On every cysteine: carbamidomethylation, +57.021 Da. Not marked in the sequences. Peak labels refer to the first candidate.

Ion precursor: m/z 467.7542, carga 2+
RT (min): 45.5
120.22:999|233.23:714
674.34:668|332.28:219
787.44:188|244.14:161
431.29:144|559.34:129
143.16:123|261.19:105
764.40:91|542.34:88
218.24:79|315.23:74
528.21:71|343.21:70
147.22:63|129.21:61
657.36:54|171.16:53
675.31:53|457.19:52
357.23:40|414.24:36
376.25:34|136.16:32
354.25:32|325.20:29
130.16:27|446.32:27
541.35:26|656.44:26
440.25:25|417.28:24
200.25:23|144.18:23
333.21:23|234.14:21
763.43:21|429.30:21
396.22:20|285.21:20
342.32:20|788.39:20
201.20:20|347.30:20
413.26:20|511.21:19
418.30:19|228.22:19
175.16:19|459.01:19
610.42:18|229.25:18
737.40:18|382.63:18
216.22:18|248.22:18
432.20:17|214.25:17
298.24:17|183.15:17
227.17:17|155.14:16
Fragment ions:
129.21: y1-H2O
147.22: y1
200.25: y2-H2O
218.24: y2
233.23: a2
244.14: b2-NH3
261.19: b2
315.23: y3-NH3
332.28: y3
376.25: b3
414.24: y4-NH3
431.29: y4
432.20: y4 M+1
541.35: y5-H2O
542.34: y5-NH3
559.34: y5
656.44: y6-H2O
657.36: y6-NH3
674.34: y6
675.31: y6 M+1
787.44: y7
Matches:
1. FLDQVNAK - near certain
Formula: C42H67N11O13
Monoisotopic mass: 933.4920 Da
Error: +2.0 ppm
Precursor neutral mass: 933.494 Da
Residues whose order the peaks leave open: none

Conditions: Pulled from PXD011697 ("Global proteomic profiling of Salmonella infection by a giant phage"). The material is from Salmonella phage SPN3US. Proteins were cut into peptides with trypsin. The mass spectrometer was Orbitrap Fusion Lumos. Expect fragment mass errors of up to 0.5 m/z.